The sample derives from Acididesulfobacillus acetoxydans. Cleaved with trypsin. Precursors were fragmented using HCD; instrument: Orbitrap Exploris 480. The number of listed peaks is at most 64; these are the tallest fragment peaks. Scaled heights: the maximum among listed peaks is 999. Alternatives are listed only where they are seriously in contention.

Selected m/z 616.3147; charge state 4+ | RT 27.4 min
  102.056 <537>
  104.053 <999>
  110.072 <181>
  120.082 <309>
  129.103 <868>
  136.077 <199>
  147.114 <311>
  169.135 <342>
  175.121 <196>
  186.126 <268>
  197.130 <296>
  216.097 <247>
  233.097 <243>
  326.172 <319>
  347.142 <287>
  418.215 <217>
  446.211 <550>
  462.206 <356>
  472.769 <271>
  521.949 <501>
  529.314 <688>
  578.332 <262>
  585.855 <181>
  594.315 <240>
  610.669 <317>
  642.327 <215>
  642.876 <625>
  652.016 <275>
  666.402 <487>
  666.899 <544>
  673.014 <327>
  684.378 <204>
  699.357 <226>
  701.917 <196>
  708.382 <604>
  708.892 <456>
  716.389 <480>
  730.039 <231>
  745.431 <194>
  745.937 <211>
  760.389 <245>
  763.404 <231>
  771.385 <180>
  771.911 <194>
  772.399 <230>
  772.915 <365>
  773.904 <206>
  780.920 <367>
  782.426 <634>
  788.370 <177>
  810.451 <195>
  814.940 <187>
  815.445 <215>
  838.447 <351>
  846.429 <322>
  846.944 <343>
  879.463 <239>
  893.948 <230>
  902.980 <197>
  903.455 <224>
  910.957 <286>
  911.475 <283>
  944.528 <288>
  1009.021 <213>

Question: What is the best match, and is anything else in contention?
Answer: MTNVPVEMEM[Oxidation]NLLGNDRQKVK
ID confidence: 0.85
Runners-up: MTNVPVEM[Oxidation]EMNLLGNDRQKVK 0.10
The doubt is over which residue is modified.

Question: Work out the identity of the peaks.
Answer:
102.06,immonium E
104.05,immonium M
129.10,y1-H2O
147.11,y1
233.10,b2
326.17,int PVE
347.14,b3
418.22,a4
446.21,b4
472.77,y8^2
529.31,y9^2
585.86,y10^2
642.33,b6
642.88,y11^2
673.01,y17^3
716.39,y12^2
771.39,b7
771.91,y13-H2O^2
772.40,y13-NH3^2
780.92,y13^2
846.43,y14^2
910.96,y15^2
944.53,y8
1009.02,y17^2

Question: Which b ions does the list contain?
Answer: b2, b3, b4, b6 and b7.